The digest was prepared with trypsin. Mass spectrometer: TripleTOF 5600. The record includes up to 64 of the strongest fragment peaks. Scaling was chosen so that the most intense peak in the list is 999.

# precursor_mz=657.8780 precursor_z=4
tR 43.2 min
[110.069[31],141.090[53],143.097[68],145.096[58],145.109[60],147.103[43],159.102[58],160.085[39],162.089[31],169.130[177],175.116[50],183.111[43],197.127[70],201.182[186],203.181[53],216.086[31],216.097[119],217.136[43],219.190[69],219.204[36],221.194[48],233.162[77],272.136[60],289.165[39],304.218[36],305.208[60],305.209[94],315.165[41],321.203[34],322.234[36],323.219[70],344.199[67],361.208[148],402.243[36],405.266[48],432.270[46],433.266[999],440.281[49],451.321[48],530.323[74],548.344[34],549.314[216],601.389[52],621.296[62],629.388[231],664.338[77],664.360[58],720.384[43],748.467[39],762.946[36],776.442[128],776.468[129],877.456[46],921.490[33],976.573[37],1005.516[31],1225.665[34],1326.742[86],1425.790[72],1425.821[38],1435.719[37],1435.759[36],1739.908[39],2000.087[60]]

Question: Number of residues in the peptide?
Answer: The peptide has 17 residues.

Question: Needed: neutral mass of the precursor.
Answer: Using (m/z − 1.00728) × 4, the mass is 2627.483 Da.

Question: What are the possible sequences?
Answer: [+304.2054]-QPVFISQVVTEK[+304.2054]DFLNR
Certainty: 99%

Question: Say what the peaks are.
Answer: 175.116: y1 | 197.127: PV internal | 216.097: SQ internal | 272.136: y2-NH3 | 289.165: y2 | 305.209: cleaved tag | 315.165: SQV internal | 402.243: y3 | 433.266: b1 | 530.323: b2 | 549.314: y4 | 601.389: a3 | 629.388: b3 | 664.338: y5 | 748.467: a4 | 762.946: y10++ | 776.468: b4 | 976.573: b6 | 1225.665: y7 | 1326.742: y8 | 1425.790: y9 | 2000.087: y14

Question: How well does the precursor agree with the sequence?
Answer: Using the theoretical m/z of 657.8797, one obtains an error of -2.6 ppm.

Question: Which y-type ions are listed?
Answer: y1, y2, y3, y4, y5, y7, y8, y9, y10 and y14.